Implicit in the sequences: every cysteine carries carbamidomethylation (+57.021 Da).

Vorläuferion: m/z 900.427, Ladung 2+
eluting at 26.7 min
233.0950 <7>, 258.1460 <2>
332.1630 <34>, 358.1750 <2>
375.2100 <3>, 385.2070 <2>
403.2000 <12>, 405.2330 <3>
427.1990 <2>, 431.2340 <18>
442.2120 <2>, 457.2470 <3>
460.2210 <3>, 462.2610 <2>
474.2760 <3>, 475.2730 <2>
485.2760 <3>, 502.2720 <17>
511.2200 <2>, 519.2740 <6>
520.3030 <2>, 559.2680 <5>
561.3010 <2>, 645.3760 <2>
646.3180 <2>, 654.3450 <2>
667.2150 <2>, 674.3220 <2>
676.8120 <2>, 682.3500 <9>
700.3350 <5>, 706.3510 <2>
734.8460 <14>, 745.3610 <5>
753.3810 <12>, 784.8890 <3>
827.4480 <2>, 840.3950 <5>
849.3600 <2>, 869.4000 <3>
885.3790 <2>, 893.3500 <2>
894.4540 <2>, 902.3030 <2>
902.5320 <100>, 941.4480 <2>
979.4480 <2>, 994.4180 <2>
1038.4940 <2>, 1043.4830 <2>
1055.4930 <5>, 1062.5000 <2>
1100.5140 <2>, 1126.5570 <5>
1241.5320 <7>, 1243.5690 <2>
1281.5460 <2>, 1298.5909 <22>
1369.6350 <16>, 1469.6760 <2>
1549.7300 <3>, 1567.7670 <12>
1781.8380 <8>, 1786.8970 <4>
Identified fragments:
233.0950: b2
258.1460: y2-H2O
332.1630: b3
431.2340: b4
462.2610: y4
474.2760: a5
502.2720: b5
519.2740: y5
674.3220: b7
676.8120: y14-NH3²⁺
682.3500: y6
734.8460: y15²⁺
745.3610: b8
753.3810: y7
840.3950: y8
941.4480: y9
1038.4940: y10-NH3
1055.4930: y10
1100.5140: b12-H2O
1126.5570: y11
1281.5460: y13-NH3
1298.5909: y13
1369.6350: y14
1549.7300: y16-H2O
1567.7670: y16
Candidates, best first:
  TMVVAGDANTSAYGSVEK (confidence 99%)
Calculated monoisotopic mass: 1798.8407 Da | Matched intensity: 50% | Cleavages seen: 12 of 17 | From protein: Alpha-2-macroglobulin domain protein (SAMN05444388_101405, A0A1M5GGP9) | Residues: 1269-1286 | Order taken from the database: T1-M2, G6-D7, S15-K18

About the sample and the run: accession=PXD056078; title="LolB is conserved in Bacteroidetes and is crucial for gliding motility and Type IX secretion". This sample is of Flavobacterium johnsoniae origin. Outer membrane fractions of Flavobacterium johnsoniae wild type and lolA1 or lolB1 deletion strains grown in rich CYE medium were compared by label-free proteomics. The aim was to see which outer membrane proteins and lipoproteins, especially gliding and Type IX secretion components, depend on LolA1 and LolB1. Digestion enzyme: trypsin. Analysis was carried out on timsTOF Pro.